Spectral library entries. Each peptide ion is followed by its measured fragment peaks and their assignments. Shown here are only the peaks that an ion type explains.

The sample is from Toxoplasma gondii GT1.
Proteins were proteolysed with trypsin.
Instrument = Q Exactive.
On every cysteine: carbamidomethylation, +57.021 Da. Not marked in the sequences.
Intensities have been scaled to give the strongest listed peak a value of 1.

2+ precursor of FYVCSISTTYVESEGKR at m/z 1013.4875
mz 175.1193 abund 0.14 y1 | mz 248.0690 abund 0.05 int. CS | mz 260.1060 abund 0.06 int. VC
mz 283.1447 abund 0.46 a2 | mz 311.1391 abund 0.61 b2 | mz 329.1279 abund 0.05 int. VCS-H2O
mz 343.1449 abund 0.09 int. CSI-H2O | mz 347.1369 abund 0.05 int. VCS | mz 360.2358 abund 0.14 y3
mz 361.1555 abund 0.04 int. CSI | mz 410.2083 abund 0.15 b3 | mz 489.2758 abund 0.03 y4
mz 542.2431 abund 0.03 a4 | mz 570.2388 abund 0.03 b4 | mz 576.3106 abund 0.19 y5
mz 705.3539 abund 0.17 y6 | mz 752.3470 abund 0.03 b6-H2O | mz 804.4228 abund 0.19 y7
mz 808.8757 abund 0.10 y14 2+ | mz 858.4139 abund 0.06 y15 2+ | mz 967.4824 abund 0.23 y8
mz 1004.4830 abund 0.03 parent-H2O 2+ | mz 1068.5327 abund 0.28 y9 | mz 1151.5680 abund 0.03 y10-H2O
mz 1169.5808 abund 0.29 y10 | mz 1238.5969 abund 0.06 y11-H2O | mz 1256.6129 abund 1.00 y11
mz 1369.6880 abund 0.25 y12 | mz 1456.7294 abund 0.43 y13 | mz 1599.7247 abund 0.04 y14-NH3
mz 1616.7550 abund 0.35 y14 | mz 1715.8198 abund 0.09 y15
Confidence in the match: 99%

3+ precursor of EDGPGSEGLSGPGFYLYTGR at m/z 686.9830
mz 175.1185 abund 0.20 y1 | mz 212.1017 abund 0.09 int. GPG | mz 232.1394 abund 0.16 y2
mz 302.1488 abund 0.13 int. PGF | mz 333.1889 abund 0.26 y3 | mz 438.1628 abund 0.08 b5-H2O
mz 496.2503 abund 0.88 y4 | mz 609.3342 abund 0.92 y5 | mz 711.2555 abund 0.09 b8-H2O
mz 772.3973 abund 1.00 y6 | mz 919.4672 abund 0.30 y7 | mz 968.3939 abund 0.09 b11-H2O
mz 976.4855 abund 0.43 y8 | mz 986.3986 abund 0.08 b11 | mz 1073.5396 abund 0.23 y9
mz 1130.5588 abund 0.16 y10 | mz 1217.5907 abund 0.19 y11
Confidence in the match: 99%

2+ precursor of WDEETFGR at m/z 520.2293
mz 74.0607 abund 0.20 imm T | mz 84.0450 abund 0.24 imm E-H2O | mz 88.0400 abund 0.08 imm D
mz 102.0554 abund 0.21 imm E | mz 120.0810 abund 0.54 imm F | mz 158.0926 abund 0.13 y1-NH3
mz 159.0917 abund 1.00 imm W | mz 175.1191 abund 0.34 y1 | mz 232.1409 abund 0.22 y2
mz 302.1157 abund 0.11 b2 | mz 379.2089 abund 0.24 y3 | mz 480.2577 abund 0.52 y4
mz 591.2883 abund 0.13 y5-H2O | mz 609.2988 abund 0.36 y5 | mz 720.3290 abund 0.17 y6-H2O
mz 738.3414 abund 0.59 y6 | mz 853.3693 abund 0.49 y7
Confidence in the match: 99%

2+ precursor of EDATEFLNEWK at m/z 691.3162
mz 102.0550 abund 0.16 a1 | mz 120.0804 abund 0.48 imm F | mz 129.1020 abund 0.26 y1-H2O
mz 130.0855 abund 0.12 y1-NH3 | mz 145.0966 abund 0.14 int. AT-CO | mz 147.1125 abund 0.24 y1
mz 155.0809 abund 0.13 int. AT-H2O | mz 159.0911 abund 0.20 imm W | mz 173.0914 abund 0.13 int. AT
mz 203.1018 abund 0.11 int. TE-CO | mz 213.0861 abund 0.15 int. TE-H2O | mz 217.0802 abund 0.17 a2
mz 227.0649 abund 0.34 b2-H2O | mz 228.1333 abund 0.15 int. LN | mz 231.0970 abund 0.20 int. TE
mz 245.0764 abund 0.51 b2 | mz 277.1166 abund 0.09 int. EF | mz 298.1024 abund 0.17 b3-H2O
mz 316.1119 abund 0.15 b3 | mz 316.1612 abund 0.09 y2-NH3 | mz 333.1900 abund 0.61 y2
mz 357.1760 abund 0.14 int. LNE | mz 375.2026 abund 0.16 int. FLN | mz 378.1629 abund 0.11 int. TEF
mz 399.1519 abund 0.32 b4-H2O | mz 430.1681 abund 0.12 int. NEW | mz 444.2213 abund 0.17 y3-H2O
mz 462.2331 abund 0.12 y3 | mz 504.2444 abund 0.16 int. EFLN | mz 528.1925 abund 0.14 b5-H2O
mz 559.2493 abund 0.13 y4-NH3 | mz 576.2787 abund 0.61 y4 | mz 689.3605 abund 0.64 y5
mz 836.4264 abund 1.00 y6 | mz 947.4575 abund 0.16 y7-H2O | mz 965.4670 abund 0.60 y7
mz 1066.5145 abund 0.35 y8 | mz 1137.5486 abund 0.16 y9
Confidence in the match: 99%